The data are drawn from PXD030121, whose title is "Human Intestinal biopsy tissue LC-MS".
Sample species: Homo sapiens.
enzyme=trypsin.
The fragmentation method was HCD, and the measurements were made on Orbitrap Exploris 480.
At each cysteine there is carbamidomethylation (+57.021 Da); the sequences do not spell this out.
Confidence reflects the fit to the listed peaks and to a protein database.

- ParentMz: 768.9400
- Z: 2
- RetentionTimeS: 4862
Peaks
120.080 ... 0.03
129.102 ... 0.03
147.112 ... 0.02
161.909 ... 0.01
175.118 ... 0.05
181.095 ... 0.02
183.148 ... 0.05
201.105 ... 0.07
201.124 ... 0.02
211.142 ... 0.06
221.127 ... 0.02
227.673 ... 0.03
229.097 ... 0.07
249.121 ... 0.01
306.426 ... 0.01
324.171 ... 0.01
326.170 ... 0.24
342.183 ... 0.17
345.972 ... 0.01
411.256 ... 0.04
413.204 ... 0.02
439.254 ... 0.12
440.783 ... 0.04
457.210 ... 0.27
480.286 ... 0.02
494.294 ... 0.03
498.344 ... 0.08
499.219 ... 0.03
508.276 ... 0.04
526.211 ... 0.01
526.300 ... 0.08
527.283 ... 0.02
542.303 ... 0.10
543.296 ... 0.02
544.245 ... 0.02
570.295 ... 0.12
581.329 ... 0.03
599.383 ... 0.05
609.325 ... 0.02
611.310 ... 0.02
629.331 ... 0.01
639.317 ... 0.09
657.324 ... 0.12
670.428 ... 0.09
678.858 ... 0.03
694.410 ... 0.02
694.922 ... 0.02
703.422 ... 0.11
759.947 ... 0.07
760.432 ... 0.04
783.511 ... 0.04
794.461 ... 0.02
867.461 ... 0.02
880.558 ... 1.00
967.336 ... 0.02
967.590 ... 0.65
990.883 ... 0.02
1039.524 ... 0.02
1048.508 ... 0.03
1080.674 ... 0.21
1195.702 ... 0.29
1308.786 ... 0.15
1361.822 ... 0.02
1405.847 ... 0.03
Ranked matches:
1. MPLDLSPLATPIIR [99%]
Monoisotopic mass: 1535.8745 Da; Matched intensity: 85%; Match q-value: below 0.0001; Taxon: Homo sapiens
Peak annotations:
mz,ion
175.118,y(1)+
498.344,y(4)+
599.383,y(5)+
670.428,y(6)+
783.511,y(7)+
880.558,y(8)+
440.783,y(8)++
967.590,y(9)+
1080.674,y(10)+
1195.702,y(11)+
1308.786,y(12)+
1405.847,y(13)+
703.422,y(13)++
229.097,b(2)+
342.183,b(3)+
457.210,b(4)+
570.295,b(5)+
657.324,b(6)+
867.461,b(8)+
694.410,y(13)-H2O++
324.171,b(3)-H2O+
639.317,b(6)-H2O+
201.105,a(2)+
542.303,a(5)+
629.331,a(6)+
760.432,parent-NH3++
183.148,internal PL-CO
201.124,internal LS
211.142,internal PL
326.170,internal PLD
411.256,internal LSPL
413.204,internal DLSP
439.254,internal PLDL